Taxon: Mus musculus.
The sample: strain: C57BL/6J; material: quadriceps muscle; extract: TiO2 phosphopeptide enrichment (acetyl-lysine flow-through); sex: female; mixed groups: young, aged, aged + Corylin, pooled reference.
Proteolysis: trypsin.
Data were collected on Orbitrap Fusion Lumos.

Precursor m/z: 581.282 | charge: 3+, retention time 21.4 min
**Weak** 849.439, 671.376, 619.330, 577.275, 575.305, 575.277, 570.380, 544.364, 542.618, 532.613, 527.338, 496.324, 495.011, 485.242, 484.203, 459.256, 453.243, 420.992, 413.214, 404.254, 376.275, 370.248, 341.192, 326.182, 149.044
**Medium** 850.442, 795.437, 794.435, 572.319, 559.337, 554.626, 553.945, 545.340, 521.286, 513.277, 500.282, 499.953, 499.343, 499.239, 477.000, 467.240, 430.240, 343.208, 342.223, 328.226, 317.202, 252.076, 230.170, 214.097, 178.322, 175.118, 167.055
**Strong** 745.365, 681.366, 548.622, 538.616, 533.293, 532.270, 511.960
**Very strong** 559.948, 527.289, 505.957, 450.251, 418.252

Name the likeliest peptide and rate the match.
1. (tmt)-SPIRM(ox)S(ph)PAM(ox)SPAR, probability 99%

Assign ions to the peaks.
175.118 = y1, 230.170 = tag ion, 317.202 = b1, 326.182 = y3-NH3, 342.223 = b4++, 343.208 = y3, 413.214 = y4-NH3, 430.240 = y4, 450.251 = b6-H3PO4++, 499.239 = b6++, 499.343 = a3, 513.277 = y5-CH4SO, 527.338 = b3, 548.622 = precursor-H3PO4+++, 559.948 = precursor-CH4SO+++, 575.277 = precursor-H2O+++, 577.275 = y5, 681.366 = y7-CH4SO, 745.365 = y7

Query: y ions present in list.
y1, y3, y4, y5 and y7.